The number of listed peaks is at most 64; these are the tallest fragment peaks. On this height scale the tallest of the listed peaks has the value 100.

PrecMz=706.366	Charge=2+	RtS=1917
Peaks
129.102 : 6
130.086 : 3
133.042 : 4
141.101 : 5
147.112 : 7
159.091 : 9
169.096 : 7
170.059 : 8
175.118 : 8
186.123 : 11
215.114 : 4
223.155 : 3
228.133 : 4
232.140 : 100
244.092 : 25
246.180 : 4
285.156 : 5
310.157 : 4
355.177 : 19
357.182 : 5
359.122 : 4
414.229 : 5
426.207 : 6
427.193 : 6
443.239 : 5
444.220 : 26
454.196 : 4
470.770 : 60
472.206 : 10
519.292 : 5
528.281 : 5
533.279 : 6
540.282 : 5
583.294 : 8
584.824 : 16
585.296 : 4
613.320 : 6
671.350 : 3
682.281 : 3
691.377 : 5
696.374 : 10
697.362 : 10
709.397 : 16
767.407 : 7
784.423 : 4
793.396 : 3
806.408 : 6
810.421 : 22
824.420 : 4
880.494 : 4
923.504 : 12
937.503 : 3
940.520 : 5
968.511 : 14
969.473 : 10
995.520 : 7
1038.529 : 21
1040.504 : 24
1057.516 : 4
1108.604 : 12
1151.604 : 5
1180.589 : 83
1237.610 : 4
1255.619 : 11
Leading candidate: GGELDINLRPDGR, confident
Modifications: none | Chemical formula: C58H98N20O21 | Intensity explained: 66% | Bond coverage: 8 of 12
Labelled peaks:
  232.14 y2
  1180.59 b11
  470.77 y8++
  444.22 y4
  244.09 b3
  810.42 y7-NH3
  1038.53 y9-NH3
  584.82 y10++
  968.51 b9
  923.50 y8-NH3
  472.21 b5
  697.36 precursor-H2O++
  696.37 y6-NH3
  583.29 y5-NH3
  175.12 y1
  533.28 b10++
  427.19 y4-NH3
  426.21 y4-H2O
  414.23 y7++
  940.52 y8
  357.18 b4
  1151.60 y10-NH3
  528.28 y9++
  215.11 y2-NH3
  454.20 b5-H2O
  585.30 b6
  228.13 int. IN
  1237.61 b12

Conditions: The sample was prepared from Mus musculus. Recorded for this sample: material: liver; extract: carbamyl-lysine peptide immunoenrichment. Proteolysis was carried out with trypsin. Note that the data were acquired on Orbitrap Fusion Lumos with HCD fragmentation.